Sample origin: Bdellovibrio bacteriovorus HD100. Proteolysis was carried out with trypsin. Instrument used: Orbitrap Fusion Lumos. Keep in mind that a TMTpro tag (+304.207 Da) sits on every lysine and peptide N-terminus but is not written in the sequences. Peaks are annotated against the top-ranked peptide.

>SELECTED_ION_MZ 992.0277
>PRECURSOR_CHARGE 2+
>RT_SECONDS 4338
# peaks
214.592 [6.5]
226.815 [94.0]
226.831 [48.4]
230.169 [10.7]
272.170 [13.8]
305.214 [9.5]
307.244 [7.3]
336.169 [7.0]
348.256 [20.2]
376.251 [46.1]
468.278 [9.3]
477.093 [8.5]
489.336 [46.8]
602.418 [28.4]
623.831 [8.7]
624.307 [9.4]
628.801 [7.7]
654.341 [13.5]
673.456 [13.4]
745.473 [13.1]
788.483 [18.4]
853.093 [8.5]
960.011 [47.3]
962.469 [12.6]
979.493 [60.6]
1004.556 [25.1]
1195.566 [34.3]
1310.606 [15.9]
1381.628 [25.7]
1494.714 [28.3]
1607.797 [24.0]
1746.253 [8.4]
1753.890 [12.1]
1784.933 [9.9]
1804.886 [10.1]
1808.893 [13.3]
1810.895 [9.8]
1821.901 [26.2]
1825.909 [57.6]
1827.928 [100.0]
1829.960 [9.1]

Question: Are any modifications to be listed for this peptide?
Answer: Nope.

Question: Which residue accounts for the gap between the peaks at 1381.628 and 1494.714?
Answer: The observed gap, 113.086, agrees with the residue mass of leucine or isoleucine (L/I), 113.084.

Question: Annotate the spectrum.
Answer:
| m/z | ion |
|---|---|
| 305.21 | intact tag |
| 348.26 | a1 |
| 376.25 | b1 |
| 489.34 | b2 |
| 602.42 | b3 |
| 624.31 | y5 |
| 673.46 | b4 |
| 788.48 | b5 |
| 962.47 | y8-NH3 |
| 979.49 | y8 |
| 1004.56 | b7 |
| 1195.57 | y10 |
| 1381.63 | y12 |
| 1494.71 | y13 |
| 1607.80 | y14 |

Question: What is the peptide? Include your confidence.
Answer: ALLADTDNQLSFTNR
Confidence: 99%